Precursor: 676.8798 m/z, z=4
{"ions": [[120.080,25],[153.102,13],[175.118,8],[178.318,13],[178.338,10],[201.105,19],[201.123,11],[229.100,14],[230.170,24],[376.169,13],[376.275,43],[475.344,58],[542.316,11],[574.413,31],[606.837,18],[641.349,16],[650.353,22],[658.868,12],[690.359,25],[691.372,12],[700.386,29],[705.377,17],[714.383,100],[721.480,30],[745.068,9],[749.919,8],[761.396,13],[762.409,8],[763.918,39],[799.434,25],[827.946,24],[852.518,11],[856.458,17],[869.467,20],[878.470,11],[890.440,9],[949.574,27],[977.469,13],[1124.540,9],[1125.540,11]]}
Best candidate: (tmt)-KRGHVFEESQVAGTPMFVVK(tmt) 65% or K(tmt)RGHVFEESQVAGTPMFVVK(tmt) 35%
These differ only in where the modification sits.
Organism: Homo sapiens
Fragment ions under the best match: y1 (376.275); y2 (475.344); y3 (574.413); y4 (721.480); y5 (852.518); y6 (949.574); b7(2+) (542.316); b8(2+) (606.837); b9(2+) (650.353); b10(2+) (714.383); b11(2+) (763.918); b12(2+) (799.434); b13(2+) (827.946); b14(2+) (878.470); b9-18(2+) (641.349); b10-18(2+) (705.377); b14-18(2+) (869.467); internal PM-28 (201.105); internal PM (229.100); internal PMF (376.169); immonium F (120.080); whole tag (230.170)

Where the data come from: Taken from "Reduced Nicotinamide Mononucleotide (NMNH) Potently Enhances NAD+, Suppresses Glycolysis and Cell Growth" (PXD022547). This sample is of Homo sapiens origin. Conditions of this sample: material: cultured cells. The proteins underwent trypsin digestion. Spectra were recorded on Orbitrap Fusion Lumos using HCD fragmentation.